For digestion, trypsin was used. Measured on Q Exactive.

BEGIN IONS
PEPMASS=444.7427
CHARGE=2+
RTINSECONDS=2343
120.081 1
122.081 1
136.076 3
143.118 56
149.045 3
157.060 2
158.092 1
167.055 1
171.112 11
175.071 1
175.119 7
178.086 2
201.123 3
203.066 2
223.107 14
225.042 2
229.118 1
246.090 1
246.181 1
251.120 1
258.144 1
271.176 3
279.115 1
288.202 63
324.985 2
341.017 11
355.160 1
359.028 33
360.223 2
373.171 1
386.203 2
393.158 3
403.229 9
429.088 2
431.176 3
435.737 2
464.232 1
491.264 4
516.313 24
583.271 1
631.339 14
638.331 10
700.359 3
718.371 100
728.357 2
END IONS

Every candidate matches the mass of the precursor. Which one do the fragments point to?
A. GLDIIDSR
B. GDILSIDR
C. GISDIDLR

Option C.

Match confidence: 99%
Peak assignments:
175.119 → y_1
288.202 → y_2
403.229 → y_3
516.313 → y_4
631.339 → y_5
718.371 → y_6
171.112 → b_2
258.144 → b_3
373.171 → b_4
158.092 → y_1-17
271.176 → y_2-17
386.203 → y_3-17
700.359 → y_6-18
355.160 → b_4-18
583.271 → b_6-18
143.118 → a_2
435.737 → precursor-18^2
175.071 → internal-SD-28
201.123 → internal-IS
203.066 → internal-SD
229.118 → internal-DI
431.176 → internal-SDID